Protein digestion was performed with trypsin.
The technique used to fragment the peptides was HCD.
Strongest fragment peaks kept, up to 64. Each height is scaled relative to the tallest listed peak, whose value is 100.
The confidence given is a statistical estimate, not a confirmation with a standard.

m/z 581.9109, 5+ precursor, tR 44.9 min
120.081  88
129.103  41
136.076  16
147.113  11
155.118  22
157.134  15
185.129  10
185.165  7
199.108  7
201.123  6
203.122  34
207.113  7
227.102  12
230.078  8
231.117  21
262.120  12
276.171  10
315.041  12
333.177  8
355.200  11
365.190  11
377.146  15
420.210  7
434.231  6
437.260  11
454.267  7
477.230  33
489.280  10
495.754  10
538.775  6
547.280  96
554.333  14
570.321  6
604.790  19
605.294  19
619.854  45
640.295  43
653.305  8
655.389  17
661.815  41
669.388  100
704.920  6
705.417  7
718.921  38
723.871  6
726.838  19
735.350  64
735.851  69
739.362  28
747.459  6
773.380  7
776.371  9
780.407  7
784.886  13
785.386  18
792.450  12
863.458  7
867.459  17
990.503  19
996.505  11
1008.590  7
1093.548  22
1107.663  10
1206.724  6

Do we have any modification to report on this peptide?
The answer is no.

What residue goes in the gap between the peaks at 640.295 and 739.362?
Measured gap 99.067 versus residue mass 99.068: a match to valine (V).

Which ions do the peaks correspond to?
147.113 y1
333.177 y3
420.210 y4
477.230 y5
640.295 y6
739.362 y7
867.459 y8
434.231 y8++
996.505 y9
1093.548 y10
547.280 y10++
365.190 y10+++
604.790 y11++
661.815 y12++
735.350 y13++
784.886 y14++
231.117 b2
747.459 b6
619.854 b10++
669.388 b11++
718.921 b12++
792.450 b13++
129.103 y1-H2O
653.305 y12-NH3++
726.838 y13-NH3++
776.371 y14-NH3++
203.122 a2
199.108 internal PE-CO
227.102 internal PE
230.078 internal ND
262.120 internal FN
276.171 internal FK
355.200 internal PEK
377.146 internal FND
454.267 internal PEKV
120.081 F immonium
136.076 Y immonium
605.294 y11++ isotope
735.851 y13++ isotope
785.386 y14++ isotope

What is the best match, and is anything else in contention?
  VMFKKIKSFEVVFNDPEKVYGSGEK, probability 0.99

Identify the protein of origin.
Thioredoxin-interacting protein (TXNIP, Q9H3M7), residues 2 to 26.

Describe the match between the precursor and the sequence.
The calculated m/z comes out at 581.9092, for an error of +2.9 ppm.